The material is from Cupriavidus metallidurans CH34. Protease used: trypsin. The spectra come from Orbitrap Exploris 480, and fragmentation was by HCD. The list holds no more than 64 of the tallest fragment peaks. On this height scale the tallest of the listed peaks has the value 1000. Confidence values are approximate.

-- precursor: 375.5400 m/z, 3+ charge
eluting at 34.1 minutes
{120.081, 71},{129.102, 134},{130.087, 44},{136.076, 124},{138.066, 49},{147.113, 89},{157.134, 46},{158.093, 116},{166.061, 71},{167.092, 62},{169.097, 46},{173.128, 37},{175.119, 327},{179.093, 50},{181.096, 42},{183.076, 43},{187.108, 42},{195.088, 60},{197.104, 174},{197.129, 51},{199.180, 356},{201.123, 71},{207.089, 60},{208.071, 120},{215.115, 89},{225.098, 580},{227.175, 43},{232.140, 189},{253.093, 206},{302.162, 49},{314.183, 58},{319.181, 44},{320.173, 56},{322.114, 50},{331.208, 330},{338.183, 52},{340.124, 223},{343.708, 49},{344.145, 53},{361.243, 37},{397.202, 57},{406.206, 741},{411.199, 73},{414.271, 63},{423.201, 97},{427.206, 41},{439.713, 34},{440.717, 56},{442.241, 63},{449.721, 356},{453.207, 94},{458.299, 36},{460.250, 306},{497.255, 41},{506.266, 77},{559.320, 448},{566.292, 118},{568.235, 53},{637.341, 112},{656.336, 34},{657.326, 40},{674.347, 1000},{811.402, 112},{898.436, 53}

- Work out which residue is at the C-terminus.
  The residue is arginine (R).

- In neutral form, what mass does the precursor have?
  A neutral mass of 1123.598 Da follows from (m/z − 1.00728) × 3.

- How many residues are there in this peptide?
  Length: 10 residues.

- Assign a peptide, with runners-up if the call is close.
  LLSHDVEVGR - 99%

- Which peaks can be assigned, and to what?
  {"y1-NH3+": 158.093, "LS-CO internal": 173.128, "y1+": 175.119, "SH-CO internal": 197.104, "a2+": 199.180, "LS internal": 201.123, "SH-H2O internal": 207.089, "y2-NH3+": 215.115, "SH internal": 225.098, "b2+": 227.175, "y2+": 232.140, "HD internal": 253.093, "y3-NH3+": 314.183, "LSH-H2O internal": 320.173, "SHD-H2O internal": 322.114, "y3+": 331.208, "LSH internal": 338.183, "SHD internal": 340.124, "DVE internal": 344.145, "y7-H2O++": 397.202, "y7++": 406.206, "y8-H2O++": 440.717, "y4-H2O+": 442.241, "y8++": 449.721, "LSHD internal": 453.207, "y4+": 460.250, "y9-H2O++": 497.255, "y9++": 506.266, "y5+": 559.320, "b5+": 566.292, "y6-H2O+": 656.336, "y6+": 674.347, "y7+": 811.402, "y8+": 898.436}

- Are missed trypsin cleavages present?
  No missed sites.

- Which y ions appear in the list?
  y1, y2, y3, y4, y5, y6, y7, y8 and y9.